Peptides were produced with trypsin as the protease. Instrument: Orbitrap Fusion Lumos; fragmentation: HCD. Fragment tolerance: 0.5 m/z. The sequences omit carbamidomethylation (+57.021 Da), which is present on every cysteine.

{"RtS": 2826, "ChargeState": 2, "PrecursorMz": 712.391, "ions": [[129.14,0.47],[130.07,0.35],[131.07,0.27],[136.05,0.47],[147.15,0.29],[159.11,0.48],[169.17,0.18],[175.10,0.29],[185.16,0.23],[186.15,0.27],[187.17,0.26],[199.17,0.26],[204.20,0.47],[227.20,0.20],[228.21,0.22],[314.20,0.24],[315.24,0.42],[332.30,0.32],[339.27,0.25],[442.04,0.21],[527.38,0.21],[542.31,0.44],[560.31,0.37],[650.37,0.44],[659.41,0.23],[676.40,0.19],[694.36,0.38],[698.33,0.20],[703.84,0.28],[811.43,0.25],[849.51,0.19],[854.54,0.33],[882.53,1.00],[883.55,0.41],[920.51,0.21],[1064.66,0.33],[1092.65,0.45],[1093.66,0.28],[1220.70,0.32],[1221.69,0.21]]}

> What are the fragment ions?
y1 = 147.15 | y2 = 204.20 | y3 = 332.30 | y5 = 542.31 | b5 = 698.33 | b6 = 811.43 | b7 = 882.53 | b7^2+ = 442.04 | b9 = 1092.65 | b10 = 1220.70 | y2-H2O = 186.15 | y3-H2O = 314.20 | y3-NH3 = 315.24 | a1 = 129.14 | imm W = 159.11 | b7 iso1 = 883.55 | b9 iso1 = 1093.66 | b10 iso1 = 1221.69

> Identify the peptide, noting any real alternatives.
1. RPEWELAPLQGK (confidence 0.99)

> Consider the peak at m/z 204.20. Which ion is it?
m/z 204.20, ion y2, the last 2 residues (GK), charge 1+.

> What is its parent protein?
Uncharacterized protein (Tb08.11J15.150, Q57YP1), residues 222 to 233.